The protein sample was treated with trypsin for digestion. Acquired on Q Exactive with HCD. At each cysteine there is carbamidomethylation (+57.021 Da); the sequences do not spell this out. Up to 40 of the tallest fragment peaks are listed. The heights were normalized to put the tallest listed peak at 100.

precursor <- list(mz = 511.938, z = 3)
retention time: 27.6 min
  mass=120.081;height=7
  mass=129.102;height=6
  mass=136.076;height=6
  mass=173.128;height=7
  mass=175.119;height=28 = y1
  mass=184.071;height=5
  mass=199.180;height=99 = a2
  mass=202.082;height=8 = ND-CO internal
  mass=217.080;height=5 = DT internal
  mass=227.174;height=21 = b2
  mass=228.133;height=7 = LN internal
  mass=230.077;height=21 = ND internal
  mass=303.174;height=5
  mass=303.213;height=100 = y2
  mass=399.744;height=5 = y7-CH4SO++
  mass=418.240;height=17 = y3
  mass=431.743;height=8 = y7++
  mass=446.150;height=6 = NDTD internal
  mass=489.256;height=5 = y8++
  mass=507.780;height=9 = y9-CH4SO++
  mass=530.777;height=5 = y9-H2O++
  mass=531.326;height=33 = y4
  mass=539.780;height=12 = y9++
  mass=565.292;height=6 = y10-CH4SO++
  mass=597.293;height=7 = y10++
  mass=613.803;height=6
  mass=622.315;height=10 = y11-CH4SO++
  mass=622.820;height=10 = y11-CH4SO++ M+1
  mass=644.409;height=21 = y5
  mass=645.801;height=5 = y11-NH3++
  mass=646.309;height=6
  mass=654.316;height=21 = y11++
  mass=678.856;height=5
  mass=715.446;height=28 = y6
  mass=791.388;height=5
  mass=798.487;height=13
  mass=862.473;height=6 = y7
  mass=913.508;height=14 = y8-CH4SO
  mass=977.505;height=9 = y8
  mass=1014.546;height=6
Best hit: LLNDTDM(+15.99)AIIDKR - very high, 99%
Molecular formula: C64H112N18O23S
Monoisotopic mass: 1532.7868 Da
Matched intensity: 87%
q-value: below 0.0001
Precursor neutral mass: 1532.792 Da